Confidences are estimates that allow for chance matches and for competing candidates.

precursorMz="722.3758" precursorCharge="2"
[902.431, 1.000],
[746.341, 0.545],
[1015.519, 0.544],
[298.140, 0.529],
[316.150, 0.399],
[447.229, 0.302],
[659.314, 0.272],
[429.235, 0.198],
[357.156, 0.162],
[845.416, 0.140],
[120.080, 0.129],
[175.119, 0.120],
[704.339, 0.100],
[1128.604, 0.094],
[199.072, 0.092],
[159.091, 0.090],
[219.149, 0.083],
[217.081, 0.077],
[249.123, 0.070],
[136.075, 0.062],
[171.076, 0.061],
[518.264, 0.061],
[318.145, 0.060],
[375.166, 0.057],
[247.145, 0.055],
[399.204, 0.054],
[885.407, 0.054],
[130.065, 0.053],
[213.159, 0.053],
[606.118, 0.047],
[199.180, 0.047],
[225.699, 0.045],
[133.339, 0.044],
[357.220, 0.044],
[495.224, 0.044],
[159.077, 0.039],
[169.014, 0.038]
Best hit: DTVILGVSPDSANR [99%]
Elemental formula: C60H102N18O23 | Theoretical neutral mass: 1442.7365 Da | Cleavages seen: 9 of 13
Matched peaks: 159.077 internal SA | 175.119 y1 | 199.072 b2-H2O | 213.159 internal VI | 217.081 b2 | 298.140 b3-H2O | 316.150 b3 | 429.235 b4 | 447.229 y4 | 659.314 y6 | 746.341 y7 | 845.416 y8 | 885.407 y9-NH3 | 902.431 y9 | 1015.519 y10 | 1128.604 y11

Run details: Proteins were digested with trypsin. Fragmentation was carried out by HCD, with Q Exactive HF as the instrument.